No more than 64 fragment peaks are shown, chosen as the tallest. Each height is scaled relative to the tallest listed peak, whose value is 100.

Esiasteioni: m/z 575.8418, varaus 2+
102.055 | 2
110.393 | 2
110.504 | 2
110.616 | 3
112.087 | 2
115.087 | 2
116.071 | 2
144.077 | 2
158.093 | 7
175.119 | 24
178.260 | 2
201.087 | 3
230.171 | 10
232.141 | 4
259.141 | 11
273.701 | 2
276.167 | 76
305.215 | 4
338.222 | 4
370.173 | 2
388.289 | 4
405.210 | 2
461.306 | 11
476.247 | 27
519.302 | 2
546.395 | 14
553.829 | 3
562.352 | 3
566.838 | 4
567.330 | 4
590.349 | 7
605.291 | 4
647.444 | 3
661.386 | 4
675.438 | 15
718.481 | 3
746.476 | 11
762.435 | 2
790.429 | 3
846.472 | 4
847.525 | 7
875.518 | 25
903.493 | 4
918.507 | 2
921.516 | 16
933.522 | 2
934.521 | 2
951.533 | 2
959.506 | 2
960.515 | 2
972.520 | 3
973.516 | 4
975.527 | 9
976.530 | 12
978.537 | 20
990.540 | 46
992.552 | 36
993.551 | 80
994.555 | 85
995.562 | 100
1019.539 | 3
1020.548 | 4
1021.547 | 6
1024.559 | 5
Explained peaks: y1 at 175.119 | y2 at 276.167 | y3 at 405.210 | y4 at 476.247 | y5 at 605.291 | y6^2+ at 519.302 | b2 at 546.395 | b3 at 675.438 | b4 at 746.476 | b5 at 875.518 | y1-17 at 158.093 | y2-17 at 259.141 | a3 at 647.444 | a4 at 718.481 | a5 at 847.525 | precursor-18^2+ at 566.838 | precursor-17^2+ at 567.330 | internal-K(+304.21)EAE at 762.435 | immonium E at 102.055 | immonium R-17 at 112.087 | tag ion at 305.215
Suggested sequence: LK(+304.21)EAETR (confidence 99%)
Mods: a TMTpro tag on K2; Monoisotopic mass: 1149.6678 Da; Bonds covered: 6 of 6

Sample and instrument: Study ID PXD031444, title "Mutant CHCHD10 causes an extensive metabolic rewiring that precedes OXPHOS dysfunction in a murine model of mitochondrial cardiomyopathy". The origin of the sample is Mus musculus. Sample conditions: material: heart. Protease: trypsin. Mass spectrometer: Orbitrap Fusion Lumos. Fragmentation method: HCD.